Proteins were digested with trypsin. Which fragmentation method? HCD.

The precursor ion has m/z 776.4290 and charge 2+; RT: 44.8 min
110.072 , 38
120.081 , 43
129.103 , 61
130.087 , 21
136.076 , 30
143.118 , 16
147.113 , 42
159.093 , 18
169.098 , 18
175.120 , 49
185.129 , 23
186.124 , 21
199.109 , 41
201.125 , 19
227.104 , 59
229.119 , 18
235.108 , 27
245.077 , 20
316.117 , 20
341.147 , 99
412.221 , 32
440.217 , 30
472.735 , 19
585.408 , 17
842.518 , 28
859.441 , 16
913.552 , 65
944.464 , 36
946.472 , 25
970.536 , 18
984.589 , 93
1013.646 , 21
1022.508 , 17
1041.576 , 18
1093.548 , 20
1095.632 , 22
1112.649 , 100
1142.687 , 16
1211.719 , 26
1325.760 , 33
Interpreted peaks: y1 at 175.120; y5 at 585.408; y7 at 842.518; y8 at 913.552; y9 at 984.589; y10 at 1112.649; y11 at 1211.719; y12 at 1325.760; b2 at 227.104; b3 at 341.147; b4 at 440.217; y10-NH3 at 1095.632; a2 at 199.109; a4 at 412.221; int. AL at 185.129
Potential peptides:
1. PENVQAAQEALLIR - 99%
Chemical formula: C67H114N20O22
Precursor mass error: +1.2 ppm
Backbone bonds with an ion: 8 of 13
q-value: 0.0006
Precursor neutral mass: 1550.843 Da